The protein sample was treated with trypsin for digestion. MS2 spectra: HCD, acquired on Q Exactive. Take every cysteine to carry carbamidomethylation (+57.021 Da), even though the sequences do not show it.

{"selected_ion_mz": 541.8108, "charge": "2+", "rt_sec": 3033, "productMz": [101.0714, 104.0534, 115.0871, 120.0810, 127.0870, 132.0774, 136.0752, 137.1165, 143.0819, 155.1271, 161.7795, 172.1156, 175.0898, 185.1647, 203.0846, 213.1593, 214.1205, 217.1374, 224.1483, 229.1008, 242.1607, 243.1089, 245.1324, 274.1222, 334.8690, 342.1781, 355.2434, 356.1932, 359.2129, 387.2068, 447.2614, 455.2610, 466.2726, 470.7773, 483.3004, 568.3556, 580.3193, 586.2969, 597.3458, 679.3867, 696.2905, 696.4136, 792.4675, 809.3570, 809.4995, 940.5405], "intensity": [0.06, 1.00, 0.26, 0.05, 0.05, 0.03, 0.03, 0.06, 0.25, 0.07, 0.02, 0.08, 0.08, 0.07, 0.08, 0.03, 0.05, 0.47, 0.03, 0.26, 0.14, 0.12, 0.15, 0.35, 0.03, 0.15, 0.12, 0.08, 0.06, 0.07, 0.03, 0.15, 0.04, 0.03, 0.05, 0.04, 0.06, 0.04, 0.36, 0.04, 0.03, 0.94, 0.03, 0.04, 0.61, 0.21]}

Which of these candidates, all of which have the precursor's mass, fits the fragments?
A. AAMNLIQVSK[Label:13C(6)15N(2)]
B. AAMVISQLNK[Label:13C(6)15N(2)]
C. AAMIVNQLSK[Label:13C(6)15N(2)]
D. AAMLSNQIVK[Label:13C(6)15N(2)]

Option C.

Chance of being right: 99%
Annotated peaks:
imm Q	101.0714
imm M	104.0534
a2	115.0871
y1-H2O	137.1165
b2	143.0819
y1	155.1271
internal AM-CO	175.0898
internal IV-CO	185.1647
internal AM	203.0846
internal IV	213.1593
internal VN	214.1205
internal MI-CO	217.1374
y2-H2O	224.1483
y2	242.1607
internal NQ	243.1089
internal MI	245.1324
b3	274.1222
internal VNQ	342.1781
y3	355.2434
internal NQL	356.1932
a4	359.2129
b4	387.2068
internal IVNQ	455.2610
y4-NH3	466.2726
y8²⁺	470.7773
y4	483.3004
y5-NH3	580.3193
y5	597.3458
y6-NH3	679.3867
y6	696.4136
y7-NH3	792.4675
y7	809.4995
y8	940.5405